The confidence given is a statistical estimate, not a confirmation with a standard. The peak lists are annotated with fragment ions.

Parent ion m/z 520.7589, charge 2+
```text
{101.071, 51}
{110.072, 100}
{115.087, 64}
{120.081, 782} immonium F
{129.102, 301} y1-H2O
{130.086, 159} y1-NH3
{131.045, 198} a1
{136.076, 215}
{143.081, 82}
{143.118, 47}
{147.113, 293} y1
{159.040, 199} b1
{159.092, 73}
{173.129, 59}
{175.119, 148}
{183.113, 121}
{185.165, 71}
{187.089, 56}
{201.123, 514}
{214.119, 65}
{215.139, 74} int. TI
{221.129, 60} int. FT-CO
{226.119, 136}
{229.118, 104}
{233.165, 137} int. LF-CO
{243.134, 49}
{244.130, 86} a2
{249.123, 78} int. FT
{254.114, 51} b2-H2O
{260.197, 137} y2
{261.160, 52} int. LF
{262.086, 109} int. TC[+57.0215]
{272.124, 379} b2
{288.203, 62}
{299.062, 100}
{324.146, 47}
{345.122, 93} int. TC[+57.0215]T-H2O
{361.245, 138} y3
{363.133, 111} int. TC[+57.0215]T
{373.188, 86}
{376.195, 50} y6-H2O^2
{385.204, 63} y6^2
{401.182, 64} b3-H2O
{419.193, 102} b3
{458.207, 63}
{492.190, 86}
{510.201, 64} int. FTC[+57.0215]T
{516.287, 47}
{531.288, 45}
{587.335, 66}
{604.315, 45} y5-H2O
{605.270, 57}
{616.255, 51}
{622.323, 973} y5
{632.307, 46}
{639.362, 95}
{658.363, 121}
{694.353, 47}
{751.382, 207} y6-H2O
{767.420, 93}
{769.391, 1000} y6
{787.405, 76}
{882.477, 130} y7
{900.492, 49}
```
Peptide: [+43.0058]-DLFTC[+57.0215]TIK [high]
Chemical formula: C45H73N11O15S | Mass error: +2.3 ppm | Share of listed intensity explained: 66% | Bonds covered: 6 of 7 | From protein: Cullin-associated NEDD8-dissociated protein 1 (CAND1, Q86VP6) | Position in protein: 567-574 | Observed mass: 1039.503 Da | Residues the ladder does not order: T4-C5

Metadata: The sample analysed here came from Homo sapiens. The sample: material: cell line; strain: KURAMOCHI. The protease here was trypsin. How were the ions fragmented? By HCD.